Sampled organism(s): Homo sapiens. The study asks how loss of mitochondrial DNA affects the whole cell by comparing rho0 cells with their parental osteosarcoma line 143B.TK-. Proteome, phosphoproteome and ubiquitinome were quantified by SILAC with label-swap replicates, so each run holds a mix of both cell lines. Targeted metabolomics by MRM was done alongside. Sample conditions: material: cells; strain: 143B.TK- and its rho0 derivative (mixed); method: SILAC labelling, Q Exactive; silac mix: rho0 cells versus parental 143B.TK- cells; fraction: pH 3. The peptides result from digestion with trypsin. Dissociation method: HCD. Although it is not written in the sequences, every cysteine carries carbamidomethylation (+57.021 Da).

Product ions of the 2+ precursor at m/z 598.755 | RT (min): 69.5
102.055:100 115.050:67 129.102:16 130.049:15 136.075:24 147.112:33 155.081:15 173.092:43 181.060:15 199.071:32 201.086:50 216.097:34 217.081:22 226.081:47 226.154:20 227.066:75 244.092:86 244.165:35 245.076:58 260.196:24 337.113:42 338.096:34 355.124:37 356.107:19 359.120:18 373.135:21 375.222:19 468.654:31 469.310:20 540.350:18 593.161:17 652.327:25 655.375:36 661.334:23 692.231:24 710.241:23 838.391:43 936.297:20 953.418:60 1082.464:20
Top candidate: [+43.0058]-AEDGENYDIK (99%)
Molecular formula: C49H73N13O22 | Calculated monoisotopic mass: 1195.4993 Da | Explained intensity: 45%
Assignments: y1 147.112, y2 260.196, y3 375.222, y5 652.327, y7 838.391, y8 953.418, y9 1082.464, b1 115.050, b2 244.092, b3 359.120, y1-H2O 129.102, b2-H2O 226.081, a2 216.097, E immonium 102.055, Y immonium 136.075